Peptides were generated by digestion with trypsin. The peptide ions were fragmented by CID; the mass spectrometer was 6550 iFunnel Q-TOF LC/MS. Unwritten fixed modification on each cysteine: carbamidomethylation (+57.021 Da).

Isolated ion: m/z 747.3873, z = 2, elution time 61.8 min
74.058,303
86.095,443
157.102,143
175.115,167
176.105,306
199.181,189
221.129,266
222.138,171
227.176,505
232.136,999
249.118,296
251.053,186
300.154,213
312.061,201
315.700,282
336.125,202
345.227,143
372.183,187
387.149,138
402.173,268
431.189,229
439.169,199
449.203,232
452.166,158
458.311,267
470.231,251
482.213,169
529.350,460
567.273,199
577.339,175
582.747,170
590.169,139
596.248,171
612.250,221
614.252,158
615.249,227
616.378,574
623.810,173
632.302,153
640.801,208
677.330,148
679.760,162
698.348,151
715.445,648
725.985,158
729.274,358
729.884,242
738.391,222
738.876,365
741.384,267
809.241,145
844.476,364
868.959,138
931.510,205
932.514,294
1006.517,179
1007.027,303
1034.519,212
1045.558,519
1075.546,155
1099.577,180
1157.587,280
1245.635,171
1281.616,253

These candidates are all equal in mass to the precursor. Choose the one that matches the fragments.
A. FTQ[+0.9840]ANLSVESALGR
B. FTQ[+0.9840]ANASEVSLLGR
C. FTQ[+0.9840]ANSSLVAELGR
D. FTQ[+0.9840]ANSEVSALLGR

D, sequence FTQ[+0.9840]ANSEVSALLGR.

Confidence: 98%
Fragment matches:
232.136 y2
715.445 y7
616.378 y6
1045.558 y10
529.350 y5
86.095 imm. L/I
738.876 prec-NH3²⁺
844.476 y8
458.311 y4
221.129 a2
449.203 b4
431.189 b4-H2O
738.391 prec-H2O²⁺
931.510 y9
1099.577 y11-NH3
1245.635 y12
345.227 y3